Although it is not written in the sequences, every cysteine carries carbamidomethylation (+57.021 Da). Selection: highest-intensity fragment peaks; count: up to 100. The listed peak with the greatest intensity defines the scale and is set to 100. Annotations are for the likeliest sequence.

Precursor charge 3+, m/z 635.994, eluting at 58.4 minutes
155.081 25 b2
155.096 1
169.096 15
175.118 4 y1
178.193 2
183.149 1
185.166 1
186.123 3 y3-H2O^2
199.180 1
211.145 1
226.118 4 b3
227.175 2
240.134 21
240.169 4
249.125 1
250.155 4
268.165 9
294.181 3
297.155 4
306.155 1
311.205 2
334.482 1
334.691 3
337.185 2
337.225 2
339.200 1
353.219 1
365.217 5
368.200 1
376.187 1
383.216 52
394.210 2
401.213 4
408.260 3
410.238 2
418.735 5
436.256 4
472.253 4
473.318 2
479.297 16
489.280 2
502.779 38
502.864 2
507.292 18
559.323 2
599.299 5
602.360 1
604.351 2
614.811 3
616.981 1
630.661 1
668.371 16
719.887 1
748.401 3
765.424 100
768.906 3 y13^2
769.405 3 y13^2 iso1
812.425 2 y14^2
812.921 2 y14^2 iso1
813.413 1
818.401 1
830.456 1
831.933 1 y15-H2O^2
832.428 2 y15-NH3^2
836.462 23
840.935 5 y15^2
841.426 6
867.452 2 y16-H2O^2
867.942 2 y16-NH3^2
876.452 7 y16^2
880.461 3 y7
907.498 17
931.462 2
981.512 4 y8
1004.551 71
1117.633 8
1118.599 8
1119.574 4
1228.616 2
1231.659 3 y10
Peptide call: GPAGSPAHLHTGTFWLTR (0.90)
PTMs: none | Calculated mass: 1904.9646 Da | Explained intensity: 12% | Bond coverage: 8 of 17 | Precursor neutral mass: 1904.960 Da | Order not shown by the fragments: G1-P2, P6-H8, L9-H10, G12-T17

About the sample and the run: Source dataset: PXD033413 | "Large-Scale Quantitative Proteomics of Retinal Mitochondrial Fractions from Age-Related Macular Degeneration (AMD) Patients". Species: Homo sapiens. The sample: material: retinal pigment epithelium, organelle-enriched fraction; clinical group: no AMD (Minnesota Grading System stage 1). The protease here was trypsin. The instrument in this experiment was Orbitrap Fusion Lumos.